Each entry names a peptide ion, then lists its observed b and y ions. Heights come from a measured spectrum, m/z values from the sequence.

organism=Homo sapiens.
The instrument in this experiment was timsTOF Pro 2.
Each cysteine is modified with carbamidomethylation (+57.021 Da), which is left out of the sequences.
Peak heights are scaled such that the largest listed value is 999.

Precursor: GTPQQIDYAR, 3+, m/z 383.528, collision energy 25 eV
```text
409.22 (727) = y3;
447.23 (999) = y7++;
495.75 (889) = y8++;
524.25 (852) = y4;
625.33 (566) = b6;
637.33 (764) = y5;
740.36 (940) = b7;
765.39 (514) = y6
```

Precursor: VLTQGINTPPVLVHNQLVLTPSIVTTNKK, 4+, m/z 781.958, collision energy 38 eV
```text
389.25 (686) = y3;
442.27 (672) = b4;
494.30 (858) = y9++;
591.35 (699) = y5;
612.37 (659) = b6;
690.41 (999) = y6;
726.41 (272) = b7;
827.46 (559) = b8;
856.48 (595) = b16++;
890.53 (522) = y8;
913.02 (808) = b17++;
924.51 (340) = b9;
962.55 (631) = b18++;
987.58 (531) = y9;
1088.63 (286) = y10;
1101.15 (572) = y20++;
1149.68 (659) = y21++;
1201.72 (686) = y11
```

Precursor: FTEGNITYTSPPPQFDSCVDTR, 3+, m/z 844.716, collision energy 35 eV
```text
276.17 (393) = y2;
391.19 (325) = y3;
612.77 (329) = y10++;
650.29 (136) = y5;
661.30 (336) = y11++;
662.31 (545) = b6;
709.82 (999) = y12++;
737.32 (340) = y6;
753.34 (261) = y13++;
852.35 (188) = y7;
926.43 (168) = b8;
935.92 (227) = y16++;
999.42 (238) = y8;
1114.51 (182) = b10;
1127.48 (64) = y9;
1211.56 (223) = b11;
1224.53 (295) = y10;
1321.58 (91) = y11;
1418.64 (89) = y12
```

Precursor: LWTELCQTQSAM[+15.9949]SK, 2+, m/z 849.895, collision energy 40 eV
```text
381.18 (999) = y3;
401.22 (405) = b3;
530.26 (633) = b4;
539.25 (821) = y5;
667.31 (533) = y6;
1056.44 (516) = y9
```

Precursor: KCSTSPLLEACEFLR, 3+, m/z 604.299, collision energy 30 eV
```text
288.20 (351) = y2;
435.27 (458) = y3;
462.72 (417) = y7++;
519.26 (516) = y8++;
544.28 (546) = b10++;
564.24 (631) = b5;
564.31 (999) = y4;
624.33 (214) = y10++;
661.30 (288) = b6;
724.34 (960) = y5;
774.38 (752) = b7;
795.38 (351) = y6;
818.89 (329) = b14++;
887.47 (269) = b8;
924.42 (714) = y7;
1016.51 (283) = b9;
1037.51 (159) = y8
```